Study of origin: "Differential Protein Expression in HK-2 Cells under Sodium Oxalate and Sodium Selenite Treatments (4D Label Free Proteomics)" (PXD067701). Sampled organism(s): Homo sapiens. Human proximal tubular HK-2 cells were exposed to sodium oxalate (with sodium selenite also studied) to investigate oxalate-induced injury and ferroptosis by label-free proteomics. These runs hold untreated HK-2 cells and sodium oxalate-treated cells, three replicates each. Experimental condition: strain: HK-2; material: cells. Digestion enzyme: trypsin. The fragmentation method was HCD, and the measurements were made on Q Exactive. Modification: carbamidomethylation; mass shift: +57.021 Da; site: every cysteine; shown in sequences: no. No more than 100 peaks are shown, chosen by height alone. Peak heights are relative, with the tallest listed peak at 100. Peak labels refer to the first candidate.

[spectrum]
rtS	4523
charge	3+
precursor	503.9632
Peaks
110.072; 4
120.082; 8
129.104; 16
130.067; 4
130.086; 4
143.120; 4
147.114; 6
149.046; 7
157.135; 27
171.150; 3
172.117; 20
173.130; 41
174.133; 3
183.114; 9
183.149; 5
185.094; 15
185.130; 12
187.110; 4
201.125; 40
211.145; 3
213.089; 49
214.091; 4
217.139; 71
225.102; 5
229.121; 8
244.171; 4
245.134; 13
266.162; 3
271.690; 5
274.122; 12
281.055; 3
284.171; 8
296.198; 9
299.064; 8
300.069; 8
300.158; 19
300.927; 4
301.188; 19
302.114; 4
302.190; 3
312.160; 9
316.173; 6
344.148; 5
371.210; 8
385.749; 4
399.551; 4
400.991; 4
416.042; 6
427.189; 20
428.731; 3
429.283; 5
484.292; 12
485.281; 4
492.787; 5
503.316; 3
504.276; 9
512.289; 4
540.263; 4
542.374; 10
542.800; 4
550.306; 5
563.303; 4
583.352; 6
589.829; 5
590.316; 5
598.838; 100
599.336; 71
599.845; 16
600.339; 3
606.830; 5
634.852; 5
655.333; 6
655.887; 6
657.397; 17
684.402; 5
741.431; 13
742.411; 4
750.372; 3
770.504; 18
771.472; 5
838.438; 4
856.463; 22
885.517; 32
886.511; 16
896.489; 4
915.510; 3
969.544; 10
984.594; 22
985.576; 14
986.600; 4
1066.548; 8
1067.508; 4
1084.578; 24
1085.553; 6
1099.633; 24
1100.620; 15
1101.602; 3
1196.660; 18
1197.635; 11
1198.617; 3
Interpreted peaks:
- y1 +K, 147.114
- y2 +P, 244.171
- y3 +G, 301.188
- y4 +K, 429.283
- y5 +L, 542.374
- y5²⁺, 271.690
- y6 +D, 657.397
- y7²⁺ +L, 385.749
- y8 +D, 885.517
- y9 +V, 984.594
- y9²⁺, 492.787
- y10²⁺ +D, 550.306
- y11 +P, 1196.660
- y11²⁺, 598.838
- b2 +IS, 201.125
- y1-H2O, 129.104
- y1-NH3, 130.086
- y11-H2O²⁺, 589.829
- y11-NH3²⁺, 590.316
- b2-H2O, 183.114
- b3-H2O, 296.198
- a2, 173.130
- int(PDV), 312.160
- int(DLD), 344.148
- a2 isotope, 174.133
- y3 isotope, 302.190
- y11²⁺ isotope, 599.336
Sequence: ISIPDVDLDLKGPK
Conf.: 99%
Modifications: none | Elemental formula: C68H116N16O22 | Calculated monoisotopic mass: 1508.8450 Da | Backbone bonds with an ion: 12 of 13 | Neutral mass: 1508.868 Da | Order not fixed by the main ion series: I1-S2